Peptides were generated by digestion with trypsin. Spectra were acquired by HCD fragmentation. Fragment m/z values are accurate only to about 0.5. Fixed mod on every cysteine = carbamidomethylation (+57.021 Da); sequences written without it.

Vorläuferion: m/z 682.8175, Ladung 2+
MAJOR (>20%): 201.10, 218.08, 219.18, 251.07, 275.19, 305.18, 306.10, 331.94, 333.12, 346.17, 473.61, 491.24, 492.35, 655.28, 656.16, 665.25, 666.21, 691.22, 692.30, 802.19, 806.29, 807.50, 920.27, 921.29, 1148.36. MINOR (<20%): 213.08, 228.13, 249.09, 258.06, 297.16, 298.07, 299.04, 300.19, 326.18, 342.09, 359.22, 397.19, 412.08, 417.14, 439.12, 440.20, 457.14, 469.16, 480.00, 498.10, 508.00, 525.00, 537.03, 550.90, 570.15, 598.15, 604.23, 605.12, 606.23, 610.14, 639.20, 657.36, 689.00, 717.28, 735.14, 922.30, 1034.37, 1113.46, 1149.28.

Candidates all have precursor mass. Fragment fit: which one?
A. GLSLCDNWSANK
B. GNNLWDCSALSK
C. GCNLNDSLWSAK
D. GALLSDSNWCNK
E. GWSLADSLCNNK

C fits best.

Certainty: 0.99
Matched peaks: 218.08 is y2 or b2; 305.18 is y3; 331.94 is b3; 346.17 is y6^2; 417.14 is a4; 491.24 is y4; 492.35 is y4 13C; 604.23 is y5; 691.22 is y6; 806.29 is y7; 920.27 is y8